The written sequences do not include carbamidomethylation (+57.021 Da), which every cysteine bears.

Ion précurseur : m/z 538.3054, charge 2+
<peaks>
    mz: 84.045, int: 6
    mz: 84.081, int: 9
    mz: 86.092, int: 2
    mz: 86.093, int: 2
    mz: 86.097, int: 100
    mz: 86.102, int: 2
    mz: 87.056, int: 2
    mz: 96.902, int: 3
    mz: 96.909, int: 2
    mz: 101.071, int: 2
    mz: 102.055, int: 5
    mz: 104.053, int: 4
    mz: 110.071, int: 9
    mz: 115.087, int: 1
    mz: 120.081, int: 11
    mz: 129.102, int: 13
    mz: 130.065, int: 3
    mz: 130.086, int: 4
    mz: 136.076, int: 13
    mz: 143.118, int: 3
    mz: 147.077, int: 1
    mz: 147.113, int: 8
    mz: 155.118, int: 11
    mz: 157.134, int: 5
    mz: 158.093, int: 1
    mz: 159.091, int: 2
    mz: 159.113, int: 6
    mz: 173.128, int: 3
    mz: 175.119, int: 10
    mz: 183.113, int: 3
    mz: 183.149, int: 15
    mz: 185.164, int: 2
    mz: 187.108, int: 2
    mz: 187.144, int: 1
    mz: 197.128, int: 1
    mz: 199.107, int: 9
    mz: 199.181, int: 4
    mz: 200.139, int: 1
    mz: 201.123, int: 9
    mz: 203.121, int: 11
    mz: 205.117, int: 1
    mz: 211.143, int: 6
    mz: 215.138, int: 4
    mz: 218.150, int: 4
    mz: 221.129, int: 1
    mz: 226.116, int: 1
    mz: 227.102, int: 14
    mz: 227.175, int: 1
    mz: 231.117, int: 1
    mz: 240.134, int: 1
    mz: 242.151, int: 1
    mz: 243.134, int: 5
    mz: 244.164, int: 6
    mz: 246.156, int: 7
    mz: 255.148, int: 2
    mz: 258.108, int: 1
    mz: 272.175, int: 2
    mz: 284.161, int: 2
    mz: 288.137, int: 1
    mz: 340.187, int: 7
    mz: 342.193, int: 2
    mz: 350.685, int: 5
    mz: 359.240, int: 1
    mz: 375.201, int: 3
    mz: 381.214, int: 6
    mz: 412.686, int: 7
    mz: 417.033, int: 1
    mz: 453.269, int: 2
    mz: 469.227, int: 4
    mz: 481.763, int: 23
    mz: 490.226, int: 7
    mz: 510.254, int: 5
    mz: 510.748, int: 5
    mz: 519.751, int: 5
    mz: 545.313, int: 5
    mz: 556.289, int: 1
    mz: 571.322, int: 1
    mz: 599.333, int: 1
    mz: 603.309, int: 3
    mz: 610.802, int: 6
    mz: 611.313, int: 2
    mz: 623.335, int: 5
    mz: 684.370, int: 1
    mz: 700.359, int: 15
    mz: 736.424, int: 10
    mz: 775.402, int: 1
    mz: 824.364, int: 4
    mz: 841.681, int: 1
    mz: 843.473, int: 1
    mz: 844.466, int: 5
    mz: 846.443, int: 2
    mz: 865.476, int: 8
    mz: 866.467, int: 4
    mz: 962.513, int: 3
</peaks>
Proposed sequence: LPELIEYAK
Reliability: 99%
PTMs: none; Theoretical neutral mass: 1074.5961 Da; Intensity explained: 57%; Bond coverage: 8 of 8; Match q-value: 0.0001; Measured neutral mass: 1074.596 Da; Residues whose order the peaks leave open: none
Assignments:
m/z 86.097: immonium L/I
m/z 481.763: y8++
m/z 183.149: a2
m/z 227.102: int PE
m/z 136.076: immonium Y
m/z 129.102: y1-H2O
m/z 736.424: y6
m/z 201.123: y2-NH3
m/z 84.081: immonium K-NH3
m/z 199.107: int PE-CO
m/z 147.113: y1
m/z 865.476: y7
m/z 340.187: b3
m/z 381.214: y3
m/z 211.143: b2
m/z 84.045: immonium E-H2O
m/z 102.055: immonium E
m/z 243.134: int EL
m/z 623.335: y5
m/z 510.254: y4
m/z 215.138: int EL-CO
m/z 199.181: int LI-CO
m/z 130.086: y1-NH3
m/z 218.150: y2
m/z 962.513: y8
m/z 453.269: b4
m/z 227.175: int LI
m/z 200.139: y2-H2O

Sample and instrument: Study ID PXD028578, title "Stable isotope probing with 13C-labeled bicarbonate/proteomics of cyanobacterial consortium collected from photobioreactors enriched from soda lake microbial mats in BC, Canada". Conditions of this sample: organism: cyanobacterial consortium (Candidatus Phormidium alkaliphilum with heterotrophic bacteria); material: cell pellet; treatment: 13C-bicarbonate (2% 13C); setting: stirred photobioreactor, 16:8 h light:dark. The peptides result from digestion with trypsin. Data were collected with HCD fragmentation on Q Exactive.